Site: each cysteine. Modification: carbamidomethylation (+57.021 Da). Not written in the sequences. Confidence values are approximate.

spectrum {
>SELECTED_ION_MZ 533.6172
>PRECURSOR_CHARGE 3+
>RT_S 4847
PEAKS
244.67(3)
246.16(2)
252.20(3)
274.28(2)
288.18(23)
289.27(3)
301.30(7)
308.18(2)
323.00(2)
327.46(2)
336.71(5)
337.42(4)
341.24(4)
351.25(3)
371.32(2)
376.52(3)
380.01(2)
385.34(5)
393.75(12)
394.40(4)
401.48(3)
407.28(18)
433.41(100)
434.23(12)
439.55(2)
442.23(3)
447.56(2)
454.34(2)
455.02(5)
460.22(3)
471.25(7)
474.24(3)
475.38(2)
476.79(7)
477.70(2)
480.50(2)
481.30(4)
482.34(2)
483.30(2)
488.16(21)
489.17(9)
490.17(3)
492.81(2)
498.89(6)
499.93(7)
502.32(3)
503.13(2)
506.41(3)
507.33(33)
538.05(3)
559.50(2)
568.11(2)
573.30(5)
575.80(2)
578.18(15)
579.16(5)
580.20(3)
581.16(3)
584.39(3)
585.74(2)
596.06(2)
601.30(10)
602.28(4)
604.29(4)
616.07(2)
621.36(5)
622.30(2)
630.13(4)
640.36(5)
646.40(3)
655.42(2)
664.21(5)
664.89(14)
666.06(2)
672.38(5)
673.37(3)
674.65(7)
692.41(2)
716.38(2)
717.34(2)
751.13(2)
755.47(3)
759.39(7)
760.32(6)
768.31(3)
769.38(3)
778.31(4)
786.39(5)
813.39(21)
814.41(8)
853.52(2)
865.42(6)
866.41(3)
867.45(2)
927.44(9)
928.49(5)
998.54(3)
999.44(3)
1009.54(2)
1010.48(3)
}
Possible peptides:
  NHVHIANPDFIWK[+8.0142] - 0.99
Modified residues: a heavy SILAC label on K13; Precursor mass error: +3.3 ppm; Matched intensity: 39%; Bond coverage: 6 of 12; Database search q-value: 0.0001; Protein match: Protein mono-ADP-ribosyltransferase PARP4 (PARP4, Q9UKK3); Position in protein: 67-79; Organism: Homo sapiens; Residues the ladder does not order: N1-H4, I5-A6, D9-F10, W12-K13
Peaks accounted for:
y2 341.24
y3 454.34
y5 716.38
y6 813.39
y6^2+ 407.28
y7 927.44
b4 488.16
b6 672.38
b7 786.39
b7^2+ 393.75
b8-18^2+ 433.41
y4 or b5 601.30
b4 13C 489.17
b6 13C 673.37
y6 13C 814.41
y7 13C 928.49

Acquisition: The biological source of the sample is Homo sapiens. Experimental condition: strain: RPE-1; material: cell lysate; extract: GFP nanotrap immunoprecipitation; silac channels: GFP (light), GFP-SNX3 (medium), GFP-SNX12 (heavy). For digestion, trypsin was used. Fragmentation: CID; instrument: LTQ Orbitrap Velos. The fragment scans are low resolution (about ±0.5 m/z).